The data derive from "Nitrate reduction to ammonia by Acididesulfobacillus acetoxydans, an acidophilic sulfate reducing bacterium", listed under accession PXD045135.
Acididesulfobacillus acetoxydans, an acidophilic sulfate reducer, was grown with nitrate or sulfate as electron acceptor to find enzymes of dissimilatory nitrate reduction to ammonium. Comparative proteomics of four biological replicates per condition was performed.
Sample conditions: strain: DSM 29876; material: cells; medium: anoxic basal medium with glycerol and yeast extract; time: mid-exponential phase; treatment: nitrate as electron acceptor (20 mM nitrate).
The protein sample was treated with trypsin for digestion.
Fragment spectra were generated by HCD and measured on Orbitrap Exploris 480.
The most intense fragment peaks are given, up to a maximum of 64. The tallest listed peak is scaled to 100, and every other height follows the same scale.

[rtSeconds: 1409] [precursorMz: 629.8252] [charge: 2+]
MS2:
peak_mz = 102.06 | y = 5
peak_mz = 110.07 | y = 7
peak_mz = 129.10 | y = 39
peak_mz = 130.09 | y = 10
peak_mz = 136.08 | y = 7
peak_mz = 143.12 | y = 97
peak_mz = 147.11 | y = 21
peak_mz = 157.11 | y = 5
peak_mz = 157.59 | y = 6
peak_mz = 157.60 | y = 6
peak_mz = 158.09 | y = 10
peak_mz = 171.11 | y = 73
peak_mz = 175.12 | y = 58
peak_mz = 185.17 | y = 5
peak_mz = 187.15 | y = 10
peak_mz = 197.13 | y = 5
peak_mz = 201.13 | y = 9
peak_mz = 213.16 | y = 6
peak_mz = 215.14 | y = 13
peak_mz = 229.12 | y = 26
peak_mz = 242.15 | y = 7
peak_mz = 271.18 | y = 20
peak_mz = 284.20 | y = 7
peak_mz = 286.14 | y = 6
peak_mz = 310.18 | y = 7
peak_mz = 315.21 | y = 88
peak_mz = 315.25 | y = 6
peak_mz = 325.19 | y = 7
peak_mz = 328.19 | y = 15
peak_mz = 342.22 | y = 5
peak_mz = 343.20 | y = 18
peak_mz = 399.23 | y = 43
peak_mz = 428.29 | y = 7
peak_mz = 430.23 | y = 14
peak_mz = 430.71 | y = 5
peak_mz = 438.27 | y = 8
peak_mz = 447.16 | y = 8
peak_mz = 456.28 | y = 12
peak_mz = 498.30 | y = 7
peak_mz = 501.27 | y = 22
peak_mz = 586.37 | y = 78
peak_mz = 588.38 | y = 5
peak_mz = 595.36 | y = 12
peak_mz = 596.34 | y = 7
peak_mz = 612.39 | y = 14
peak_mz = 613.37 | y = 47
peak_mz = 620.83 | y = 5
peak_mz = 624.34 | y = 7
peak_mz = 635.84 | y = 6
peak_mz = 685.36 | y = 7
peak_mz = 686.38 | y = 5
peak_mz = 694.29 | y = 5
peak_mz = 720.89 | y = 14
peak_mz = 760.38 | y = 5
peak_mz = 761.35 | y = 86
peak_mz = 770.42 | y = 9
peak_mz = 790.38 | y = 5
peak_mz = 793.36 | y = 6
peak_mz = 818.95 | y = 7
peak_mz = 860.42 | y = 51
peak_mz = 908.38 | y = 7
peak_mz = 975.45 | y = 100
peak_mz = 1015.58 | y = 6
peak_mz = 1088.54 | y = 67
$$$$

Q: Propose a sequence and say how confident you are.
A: AVIDVMEADPAK
Confidence: 99%

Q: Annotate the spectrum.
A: imm E (102.06), y1-18 (129.10), y1-17 (130.09), a2 (143.12), y1 (147.11), b2 (171.11), internal VI-28 (185.17), y2-17 (201.13), internal VI (213.16), internal ID (229.12), b3 (284.20), y3 (315.21), internal VID (328.19), y4 (430.23), internal MEAD (447.16), b5 (498.30), y5 (501.27), y7 (761.35), y8 (860.42), y9 (975.45), y10 (1088.54)

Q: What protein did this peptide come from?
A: L-threonine 3-dehydrogenase, mitochondrial (DEACI_1360, A0A8S0XVZ4), residues 221 to 232.